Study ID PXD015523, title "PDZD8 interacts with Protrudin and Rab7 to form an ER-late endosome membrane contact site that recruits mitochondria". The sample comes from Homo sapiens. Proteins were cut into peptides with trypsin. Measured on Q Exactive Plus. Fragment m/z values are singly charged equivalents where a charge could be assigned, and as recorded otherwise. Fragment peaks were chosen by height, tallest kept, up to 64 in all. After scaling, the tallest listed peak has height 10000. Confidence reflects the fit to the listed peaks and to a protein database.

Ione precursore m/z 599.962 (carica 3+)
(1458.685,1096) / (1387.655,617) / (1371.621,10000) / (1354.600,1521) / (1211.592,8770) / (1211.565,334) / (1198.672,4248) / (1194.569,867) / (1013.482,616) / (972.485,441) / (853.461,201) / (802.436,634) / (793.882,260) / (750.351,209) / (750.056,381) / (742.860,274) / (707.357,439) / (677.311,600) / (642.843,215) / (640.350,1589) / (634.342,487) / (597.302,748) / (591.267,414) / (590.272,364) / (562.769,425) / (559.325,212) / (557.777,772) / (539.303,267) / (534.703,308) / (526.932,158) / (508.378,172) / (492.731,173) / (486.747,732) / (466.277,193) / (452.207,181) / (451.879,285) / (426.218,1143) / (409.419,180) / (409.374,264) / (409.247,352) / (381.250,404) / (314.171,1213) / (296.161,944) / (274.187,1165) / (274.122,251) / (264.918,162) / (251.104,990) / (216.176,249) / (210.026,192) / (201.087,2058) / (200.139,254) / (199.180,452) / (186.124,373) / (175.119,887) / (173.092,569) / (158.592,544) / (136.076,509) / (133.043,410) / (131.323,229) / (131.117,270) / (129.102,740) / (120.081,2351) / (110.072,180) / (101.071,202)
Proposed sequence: EALIC(cam)PTC(cam)NVTIHNR (prob. 99%)
Mods: carbamidomethylation on C5 and carbamidomethylation on C8
Theoretical neutral mass: 1796.8662 Da
Bond coverage: 11 of 14
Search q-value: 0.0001
Protein: Rho guanine nucleotide exchange factor 2 (ARHGEF2, Q92974)
Location: 64-78
Neutral mass: 1796.864 Da
Peak assignments:
110.072 → Imm-H
133.043 → Imm-C(cam)
173.092 → a2
175.119 → y1
201.087 → b2
274.122 → internal IC(cam)
296.161 → b3-H2O
314.171 → b3
409.247 → b4-H2O
426.218 → y3
539.303 → y4
557.777 → y9++
597.302 → y10-H2O++
640.350 → y5
677.311 → y11-H2O++
742.860 → y12++
853.461 → y7
1013.482 → y8
1194.569 → y10-NH3
1211.592 → y10
1354.600 → y11-NH3
1371.621 → y11